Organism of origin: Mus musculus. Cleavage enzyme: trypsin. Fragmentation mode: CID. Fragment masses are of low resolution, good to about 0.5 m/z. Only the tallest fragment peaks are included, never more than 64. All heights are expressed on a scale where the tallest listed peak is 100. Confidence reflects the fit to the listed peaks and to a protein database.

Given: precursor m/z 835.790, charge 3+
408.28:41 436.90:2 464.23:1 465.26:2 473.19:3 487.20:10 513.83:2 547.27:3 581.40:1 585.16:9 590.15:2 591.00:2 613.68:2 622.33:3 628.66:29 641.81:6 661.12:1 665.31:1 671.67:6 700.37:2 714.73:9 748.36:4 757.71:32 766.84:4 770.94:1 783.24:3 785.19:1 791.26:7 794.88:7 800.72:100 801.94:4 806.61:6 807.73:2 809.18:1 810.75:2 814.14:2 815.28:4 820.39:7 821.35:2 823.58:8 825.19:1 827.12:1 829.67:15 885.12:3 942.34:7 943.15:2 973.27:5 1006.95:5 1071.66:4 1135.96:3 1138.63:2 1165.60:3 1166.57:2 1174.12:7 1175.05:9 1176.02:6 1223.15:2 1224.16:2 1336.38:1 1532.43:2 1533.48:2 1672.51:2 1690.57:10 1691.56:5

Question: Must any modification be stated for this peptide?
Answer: Yes - a TMT 6/10/11-plex tag on the N-terminus, a TMT 6/10/11-plex tag on K1 and a TMT 6/10/11-plex tag on K9.

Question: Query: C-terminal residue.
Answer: That is serine (S).

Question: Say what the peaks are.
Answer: 622.33 y5, 766.84 y11(2+), 1690.57 y13, 408.28 b3(2+), 487.20 b5(2+), 641.81 b8(2+), 820.39 b9(2+), 885.12 b10(2+), 628.66 b11(3+), 1006.95 b12(2+), 1071.66 b13(2+), 714.73 b13(3+), 757.71 b14(3+), 800.72 b15(3+), 829.67 parent-H2O(3+), 1691.56 y13 isotope

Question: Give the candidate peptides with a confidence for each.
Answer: [+229.1629]-K[+229.1629]LDGTPVIK[+229.1629]EDEEEES (99%)

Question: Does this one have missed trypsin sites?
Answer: 2, located after K1 and K9.

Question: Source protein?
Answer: Dynein axonemal light chain 1 (Dnal1, Q05A62), residues 175 to 190.